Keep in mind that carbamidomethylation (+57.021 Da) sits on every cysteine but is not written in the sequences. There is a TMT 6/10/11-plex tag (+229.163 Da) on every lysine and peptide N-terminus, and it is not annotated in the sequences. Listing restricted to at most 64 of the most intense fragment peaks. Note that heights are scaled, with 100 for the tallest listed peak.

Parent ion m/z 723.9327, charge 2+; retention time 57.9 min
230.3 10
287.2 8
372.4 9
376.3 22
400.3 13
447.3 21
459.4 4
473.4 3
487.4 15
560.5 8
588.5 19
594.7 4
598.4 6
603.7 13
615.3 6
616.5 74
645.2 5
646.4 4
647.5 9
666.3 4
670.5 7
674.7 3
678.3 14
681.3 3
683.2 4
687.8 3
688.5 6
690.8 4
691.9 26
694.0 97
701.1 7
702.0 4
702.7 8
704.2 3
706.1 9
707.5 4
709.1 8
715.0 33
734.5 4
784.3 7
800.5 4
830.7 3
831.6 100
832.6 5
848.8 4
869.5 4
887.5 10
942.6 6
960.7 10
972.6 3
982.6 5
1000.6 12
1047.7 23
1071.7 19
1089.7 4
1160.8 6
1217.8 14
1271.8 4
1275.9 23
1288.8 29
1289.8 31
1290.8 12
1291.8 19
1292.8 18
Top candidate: GLSEPSSIAK (secure, 99%)
Modified residues: only the fixed ones
Elemental formula: C58[13C]8H113N13[15N]2O20
Calculated mass: 1445.8495 Da
Bond coverage: 9 of 9
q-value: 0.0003
From protein: Neuronal acetylcholine receptor subunit alpha-5 (CHRNA5, P30532)
Position in protein: 36-45
Observed mass: 1445.851 Da
Peak annotations: b1 at 287.2, a2 at 372.4, y1 at 376.3, b2 at 400.3, y2 at 447.3, a3 at 459.4, b3 at 487.4, y3 at 560.5, a4 at 588.5, b4-H2O at 598.4, b4 at 616.5, y4 at 647.5, precursor-H2O++ at 715.0, y5 at 734.5, b6 at 800.5, y6 at 831.6, y6 M+1 at 832.6, b7-H2O at 869.5, b7 at 887.5, y7-H2O at 942.6, y7 at 960.7, a8 at 972.6, b8-H2O at 982.6, b8 at 1000.6, y8 at 1047.7, b9 at 1071.7, y9 at 1160.8

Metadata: The sample under study is from Homo sapiens. Recorded for this sample: run type: fraction series; strain: Jurkat; material: cells; health: T-cell acute lymphoblastic leukemia cell line; time: 4 hours; tmt channels: vehicle (DMSO) x3, ALV1 1 µM, ALV2 1 µM; fraction: 22. The peptides come from proteins digested with trypsin. Instrument: Orbitrap Fusion Lumos, CID. Fragments were measured at unit resolution, so match them within 0.5 m/z.